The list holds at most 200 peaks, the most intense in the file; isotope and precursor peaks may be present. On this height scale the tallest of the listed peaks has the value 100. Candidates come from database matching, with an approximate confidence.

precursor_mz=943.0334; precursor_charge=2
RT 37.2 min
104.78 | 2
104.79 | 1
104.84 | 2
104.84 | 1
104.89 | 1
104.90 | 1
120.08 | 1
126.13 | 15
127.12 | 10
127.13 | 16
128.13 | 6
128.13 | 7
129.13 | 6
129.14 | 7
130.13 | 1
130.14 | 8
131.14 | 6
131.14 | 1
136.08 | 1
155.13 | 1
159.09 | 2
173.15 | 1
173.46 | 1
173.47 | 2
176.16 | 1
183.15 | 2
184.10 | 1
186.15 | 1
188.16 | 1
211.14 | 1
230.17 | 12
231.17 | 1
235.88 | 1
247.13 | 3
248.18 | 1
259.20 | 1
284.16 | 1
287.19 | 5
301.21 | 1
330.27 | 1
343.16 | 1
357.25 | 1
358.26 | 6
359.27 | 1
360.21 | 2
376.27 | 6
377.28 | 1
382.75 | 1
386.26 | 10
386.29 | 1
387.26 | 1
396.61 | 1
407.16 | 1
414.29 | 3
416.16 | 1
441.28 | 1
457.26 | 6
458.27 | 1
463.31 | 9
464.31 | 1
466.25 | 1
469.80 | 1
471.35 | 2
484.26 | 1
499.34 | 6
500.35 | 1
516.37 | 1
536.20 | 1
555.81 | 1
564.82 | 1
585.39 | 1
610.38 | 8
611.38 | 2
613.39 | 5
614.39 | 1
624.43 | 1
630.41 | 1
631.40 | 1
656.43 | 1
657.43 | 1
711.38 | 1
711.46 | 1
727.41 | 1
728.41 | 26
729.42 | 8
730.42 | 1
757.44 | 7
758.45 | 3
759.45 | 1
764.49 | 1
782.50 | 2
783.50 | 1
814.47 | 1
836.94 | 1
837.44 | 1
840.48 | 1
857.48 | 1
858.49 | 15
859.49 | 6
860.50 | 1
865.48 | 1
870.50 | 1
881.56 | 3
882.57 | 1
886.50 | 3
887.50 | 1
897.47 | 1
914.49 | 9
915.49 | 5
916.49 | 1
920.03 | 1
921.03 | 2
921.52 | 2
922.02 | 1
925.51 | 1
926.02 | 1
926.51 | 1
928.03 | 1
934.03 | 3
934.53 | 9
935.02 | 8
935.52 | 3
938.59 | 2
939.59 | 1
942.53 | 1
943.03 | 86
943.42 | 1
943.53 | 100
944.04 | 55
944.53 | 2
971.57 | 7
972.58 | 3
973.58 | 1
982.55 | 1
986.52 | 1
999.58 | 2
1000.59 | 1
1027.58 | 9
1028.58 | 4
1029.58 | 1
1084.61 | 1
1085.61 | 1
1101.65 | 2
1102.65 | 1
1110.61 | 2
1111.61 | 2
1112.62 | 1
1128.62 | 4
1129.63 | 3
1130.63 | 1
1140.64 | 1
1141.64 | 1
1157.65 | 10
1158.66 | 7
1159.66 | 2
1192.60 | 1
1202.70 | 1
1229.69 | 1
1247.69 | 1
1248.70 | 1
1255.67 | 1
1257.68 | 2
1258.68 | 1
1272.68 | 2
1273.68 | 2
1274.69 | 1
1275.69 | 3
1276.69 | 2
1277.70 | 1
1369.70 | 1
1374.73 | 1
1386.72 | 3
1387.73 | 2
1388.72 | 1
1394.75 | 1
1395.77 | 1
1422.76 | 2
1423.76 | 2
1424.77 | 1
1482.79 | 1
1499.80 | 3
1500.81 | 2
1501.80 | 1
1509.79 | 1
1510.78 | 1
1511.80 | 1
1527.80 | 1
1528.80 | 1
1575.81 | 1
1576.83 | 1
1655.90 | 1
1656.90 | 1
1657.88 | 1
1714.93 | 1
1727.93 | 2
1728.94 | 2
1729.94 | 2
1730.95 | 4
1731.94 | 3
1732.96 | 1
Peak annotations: [(376.27, "y(1) +K(tmt)"), (463.31, "y(2) +S"), (610.38, "y(3) +F"), (757.44, "y(4) +F"), (858.49, "y(5) +T"), (971.57, "y(6) +I"), (1157.65, "y(7) +W"), (1272.68, "y(8) +D"), (1386.72, "y(9) +N"), (1499.80, "y(10) +L"), (287.19, "b(1) +(tmt)-G"), (386.26, "b(2) +V"), (499.34, "b(3) +L"), (613.39, "b(4) +N"), (728.41, "b(5) +D"), (914.49, "b(6) +W"), (1027.58, "b(7) +I"), (1128.62, "b(8) +T"), (1275.69, "b(9) +F"), (1422.76, "b(10) +F"), (1509.79, "b(11) +S"), (840.48, "y(5)-H2O"), (1369.70, "y(9)-NH3"), (711.38, "b(5)-NH3"), (897.47, "b(6)-NH3"), (1110.61, "b(8)-H2O"), (1257.68, "b(9)-H2O"), (259.20, "a(1)"), (358.26, "a(2)"), (471.35, "a(3)"), (585.39, "a(4)"), (886.50, "a(6)"), (999.58, "a(7)"), (1247.69, "a(9)"), (934.03, "precursor-H2O++"), (934.53, "precursor-NH3++"), (943.03, "precursor++"), (343.16, "int. LND"), (416.16, "int. NDW"), (120.08, "imm(F)"), (159.09, "imm(W)"), (230.17, "tag ion"), (126.13, "reporter ion"), (127.12, "reporter ion"), (127.13, "reporter ion"), (128.13, "reporter ion"), (128.13, "reporter ion"), (129.13, "reporter ion"), (129.14, "reporter ion"), (130.13, "reporter ion"), (130.14, "reporter ion"), (131.14, "reporter ion"), (131.14, "reporter ion"), (231.17, "tag ion iso1"), (359.27, "a(2) iso1"), (377.28, "y(1) iso1"), (387.26, "b(2) iso1"), (464.31, "y(2) iso1"), (500.35, "b(3) iso1"), (611.38, "y(3) iso1"), (614.39, "b(4) iso1"), (729.42, "b(5) iso1"), (730.42, "b(5) iso2"), (758.45, "y(4) iso1"), (759.45, "y(4) iso2"), (859.49, "y(5) iso1"), (860.50, "y(5) iso2"), (887.50, "a(6) iso1"), (915.49, "b(6) iso1"), (916.49, "b(6) iso2"), (935.02, "precursor-NH3++ iso1"), (935.52, "precursor-NH3++ iso2"), (943.53, "precursor++ iso1"), (944.04, "precursor++ iso2"), (944.53, "precursor++ iso3"), (972.58, "y(6) iso1"), (973.58, "y(6) iso2"), (1000.59, "a(7) iso1"), (1028.58, "b(7) iso1"), (1029.58, "b(7) iso2"), (1111.61, "b(8)-H2O iso1"), (1112.62, "b(8)-H2O iso2"), (1129.63, "b(8) iso1"), (1130.63, "b(8) iso2"), (1158.66, "y(7) iso1"), (1159.66, "y(7) iso2"), (1248.70, "a(9) iso1"), (1258.68, "b(9)-H2O iso1"), (1273.68, "y(8) iso1"), (1274.69, "y(8) iso2"), (1276.69, "b(9) iso1"), (1277.70, "b(9) iso2"), (1387.73, "y(9) iso1"), (1388.72, "y(9) iso2"), (1423.76, "b(10) iso1"), (1424.77, "b(10) iso2"), (1500.81, "y(10) iso1"), (1501.80, "y(10) iso2"), (1510.78, "b(11) iso1"), (1511.80, "b(11) iso2")]
Plausible peptides:
1. (tmt)-GVLNDWITFFSK(tmt) [0.99]
Molecular formula: C85[13C]8H139N17[15N]2O22; Error: -1.5 ppm; Bond coverage: 11 of 11; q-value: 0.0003; Taxon: Chaetomium thermophilum; Observed mass: 1884.052 Da; Residues the ladder does not order: none

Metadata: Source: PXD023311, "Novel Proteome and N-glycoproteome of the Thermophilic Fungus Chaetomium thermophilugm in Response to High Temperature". This sample is of Thermochaetoides thermophila origin. Proteins were digested with trypsin. Fragment spectra were generated by HCD and measured on Q Exactive Plus.